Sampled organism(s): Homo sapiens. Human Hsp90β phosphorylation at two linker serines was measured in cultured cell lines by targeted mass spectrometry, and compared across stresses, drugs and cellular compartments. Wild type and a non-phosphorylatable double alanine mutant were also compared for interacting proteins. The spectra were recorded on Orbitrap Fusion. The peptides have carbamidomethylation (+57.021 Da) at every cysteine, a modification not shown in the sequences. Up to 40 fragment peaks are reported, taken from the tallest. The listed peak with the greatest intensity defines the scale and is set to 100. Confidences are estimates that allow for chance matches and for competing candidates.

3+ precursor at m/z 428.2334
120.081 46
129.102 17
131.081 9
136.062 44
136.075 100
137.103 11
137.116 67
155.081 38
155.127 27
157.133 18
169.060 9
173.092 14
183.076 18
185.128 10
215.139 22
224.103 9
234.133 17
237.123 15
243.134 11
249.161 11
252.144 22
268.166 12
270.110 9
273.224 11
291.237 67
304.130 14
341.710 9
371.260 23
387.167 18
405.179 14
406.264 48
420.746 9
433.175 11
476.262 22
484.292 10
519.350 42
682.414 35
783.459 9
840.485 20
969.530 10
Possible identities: {"EAIEGTYIDK(+8.01)K(+8.01)": "almost certain"}
Chemical formula: C44[13C]12H91N9[15N]4O20; Theoretical neutral mass: 1281.6787 Da; Precursor mass error: -0.3 ppm; Intensity explained: 64%; Bonds covered: 8 of 10; From protein: Small ribosomal subunit protein uS17 (RPS11, P62280); Residues: 49-59; Precursor neutral mass: 1281.678 Da; Residues the ladder does not order: E1-I3
Marked peaks:
y1 +K(+8.01)	155.127
y2 +K(+8.01)	291.237
y3 +D	406.264
y4 +I	519.350
y5 +Y	682.414
y5++	341.710
y6 +T	783.459
y7 +G	840.485
y7++	420.746
y8 +E	969.530
y1-H2O	137.116
y2-H2O	273.224
y8-H2O++	476.262
b2-H2O	183.076
a2	173.092
internal AI-CO	157.133
internal AI	185.128
internal IE-CO	215.139
internal IE	243.134
internal DK(+8.01)	252.144
immonium Y	136.075